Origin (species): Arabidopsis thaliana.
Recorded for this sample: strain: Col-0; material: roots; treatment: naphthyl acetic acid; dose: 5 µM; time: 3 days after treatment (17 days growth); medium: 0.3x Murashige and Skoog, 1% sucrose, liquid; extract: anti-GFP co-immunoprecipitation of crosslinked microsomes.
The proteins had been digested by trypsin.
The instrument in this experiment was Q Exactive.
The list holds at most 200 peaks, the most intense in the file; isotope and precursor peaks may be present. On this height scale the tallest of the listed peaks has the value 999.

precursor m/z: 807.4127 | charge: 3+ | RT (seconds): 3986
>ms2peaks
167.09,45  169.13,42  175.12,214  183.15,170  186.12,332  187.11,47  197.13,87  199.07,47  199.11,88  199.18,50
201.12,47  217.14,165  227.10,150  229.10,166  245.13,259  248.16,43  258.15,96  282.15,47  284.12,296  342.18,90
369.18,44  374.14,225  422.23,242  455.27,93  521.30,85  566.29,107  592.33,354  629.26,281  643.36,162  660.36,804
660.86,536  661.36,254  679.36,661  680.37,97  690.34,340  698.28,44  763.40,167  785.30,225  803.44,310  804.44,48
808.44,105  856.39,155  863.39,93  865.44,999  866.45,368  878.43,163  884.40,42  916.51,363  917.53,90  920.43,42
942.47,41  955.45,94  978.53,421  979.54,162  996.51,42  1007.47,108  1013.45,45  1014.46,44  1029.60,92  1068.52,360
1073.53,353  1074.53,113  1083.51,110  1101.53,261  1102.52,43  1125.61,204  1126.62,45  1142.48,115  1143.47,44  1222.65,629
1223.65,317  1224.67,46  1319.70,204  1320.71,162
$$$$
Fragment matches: y2 (248.16), y4 (422.23), y6 (592.33), y7 (679.36), y8 (865.44), y9 (978.53), y11 (1222.65), y12 (1319.70), y12++ (660.36), b11 (1101.53), y18-H2O++ (955.45), b11-H2O (1083.51), a11 (1073.53), internal GK (186.12), internal LS (201.12), internal PF-CO (217.14), internal PF (245.13), internal SGL (258.15), internal PPS (282.15), internal PPF (342.18), internal PPSS (369.18), internal PPFI (455.27), internal PPSSME (629.26), y12++ 13C (660.86), y12++ 13C2 (661.36), y7 13C (680.37), y8 13C (866.45), y9 13C (979.54), a11 13C (1074.53), y11 13C (1223.65), y11 13C2 (1224.67), y12 13C (1320.71)
Sequences that fit:
1) LGKPPSSMESSPPFIWSGLSSTK (prob. 0.90)
Modified residues: none | Formula: C109H170N26O34S | Error: +2.9 ppm | Share of listed intensity explained: 62% | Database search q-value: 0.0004 | Residues whose order the peaks leave open: L1-S11, P13-F14, G18-L19, T22-K23